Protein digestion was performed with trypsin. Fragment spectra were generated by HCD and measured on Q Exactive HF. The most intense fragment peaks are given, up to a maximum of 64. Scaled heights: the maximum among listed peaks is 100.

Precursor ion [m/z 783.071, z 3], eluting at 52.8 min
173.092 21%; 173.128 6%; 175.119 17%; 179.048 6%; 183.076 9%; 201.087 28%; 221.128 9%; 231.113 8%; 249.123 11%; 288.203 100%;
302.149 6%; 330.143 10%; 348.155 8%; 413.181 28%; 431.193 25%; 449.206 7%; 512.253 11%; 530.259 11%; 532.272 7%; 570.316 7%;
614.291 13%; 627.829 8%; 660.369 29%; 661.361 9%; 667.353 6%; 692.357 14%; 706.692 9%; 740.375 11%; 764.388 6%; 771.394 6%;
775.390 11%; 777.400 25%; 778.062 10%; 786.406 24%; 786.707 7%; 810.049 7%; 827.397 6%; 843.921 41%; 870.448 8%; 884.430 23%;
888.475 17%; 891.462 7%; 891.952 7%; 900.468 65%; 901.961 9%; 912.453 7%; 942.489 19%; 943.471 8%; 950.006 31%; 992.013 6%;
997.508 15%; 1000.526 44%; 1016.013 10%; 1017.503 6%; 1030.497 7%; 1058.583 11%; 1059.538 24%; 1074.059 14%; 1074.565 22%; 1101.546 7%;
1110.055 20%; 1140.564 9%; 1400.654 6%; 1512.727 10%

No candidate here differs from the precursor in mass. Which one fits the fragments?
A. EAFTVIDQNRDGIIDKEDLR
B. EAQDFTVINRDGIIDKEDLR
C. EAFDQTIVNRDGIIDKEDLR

The peptide is EAFTVIDQNRDGIIDKEDLR (A). Matched b and y ions: 18 for A, 10 for B and 12 for C.

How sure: 0.99
Peaks accounted for:
| m/z | ion |
|---|---|
| 175.119 | y1+ |
| 288.203 | y2+ |
| 532.272 | y4+ |
| 660.369 | y5+ |
| 775.390 | y6+ |
| 888.475 | y7+ |
| 1058.583 | y9+ |
| 786.406 | y13++ |
| 843.921 | y14++ |
| 900.468 | y15++ |
| 950.006 | y16++ |
| 1000.526 | y17++ |
| 667.353 | y17+++ |
| 1074.059 | y18++ |
| 201.087 | b2+ |
| 348.155 | b3+ |
| 449.206 | b4+ |
| 661.361 | b6+ |
| 1030.497 | b18++ |
| 891.462 | y15-H2O++ |
| 891.952 | y15-NH3++ |
| 992.013 | y17-NH3++ |
| 183.076 | b2-H2O+ |
| 330.143 | b3-H2O+ |
| 431.193 | b4-H2O+ |
| 530.259 | b5-H2O+ |
| 173.092 | a2+ |
| 777.400 | parent-NH3+++ |
| 221.128 | int(FT-CO) |
| 231.113 | int(FT-H2O) |
| 249.123 | int(FT) |
| 1074.565 | y18++ 13C |